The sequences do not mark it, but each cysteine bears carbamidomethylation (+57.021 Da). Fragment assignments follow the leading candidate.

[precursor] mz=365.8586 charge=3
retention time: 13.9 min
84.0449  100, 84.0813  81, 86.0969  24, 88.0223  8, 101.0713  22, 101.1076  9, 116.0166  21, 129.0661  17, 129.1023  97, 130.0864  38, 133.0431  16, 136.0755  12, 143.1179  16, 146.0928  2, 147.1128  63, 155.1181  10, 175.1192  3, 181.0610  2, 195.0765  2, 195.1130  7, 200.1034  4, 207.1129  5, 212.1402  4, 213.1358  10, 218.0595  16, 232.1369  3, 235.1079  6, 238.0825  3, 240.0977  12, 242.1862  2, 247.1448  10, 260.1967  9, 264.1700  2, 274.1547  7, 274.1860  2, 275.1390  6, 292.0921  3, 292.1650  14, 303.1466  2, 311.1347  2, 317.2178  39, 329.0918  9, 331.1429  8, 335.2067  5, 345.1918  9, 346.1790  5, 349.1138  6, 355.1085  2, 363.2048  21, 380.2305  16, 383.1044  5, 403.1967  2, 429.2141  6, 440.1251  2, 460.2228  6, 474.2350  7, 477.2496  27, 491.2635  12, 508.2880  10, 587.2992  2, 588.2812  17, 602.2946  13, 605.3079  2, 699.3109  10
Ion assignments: 84.04 -> Imm-Q-NH3, 84.08 -> Imm-K-NH3, 86.10 -> Imm-L/I, 101.07 -> Imm-Q, 101.11 -> a1, 129.10 -> y1-H2O, 130.09 -> y1-NH3, 133.04 -> Imm-C(cam), 136.08 -> Imm-Y, 147.11 -> y1, 242.19 -> y2-H2O, 260.20 -> y2, 264.17 -> a2, 274.15 -> b2-H2O, 275.14 -> b2-NH3, 292.17 -> b2, 317.22 -> y3, 331.14 -> int(CGL), 335.21 -> a3, 345.19 -> b3-H2O, 346.18 -> b3-NH3, 363.20 -> b3, 460.22 -> y4-NH3, 474.24 -> b4-NH3, 477.25 -> y4, 491.26 -> b4, 588.28 -> y5-NH3, 602.29 -> b5-NH3, 605.31 -> y5
Candidate sequences:
#1 KYAQQCGLK [confident]
Chemical formula: C47H78N14O14S
Calculated monoisotopic mass: 1094.5543 Da
Precursor mass error: -0.3 ppm
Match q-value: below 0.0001
Protein: Uncharacterized protein (DPMN_037776, A0A9D4RML7)

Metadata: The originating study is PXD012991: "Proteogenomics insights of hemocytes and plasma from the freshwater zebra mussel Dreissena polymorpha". The material is from Dreissena polymorpha. The sample was digested using trypsin. Measured on Q Exactive.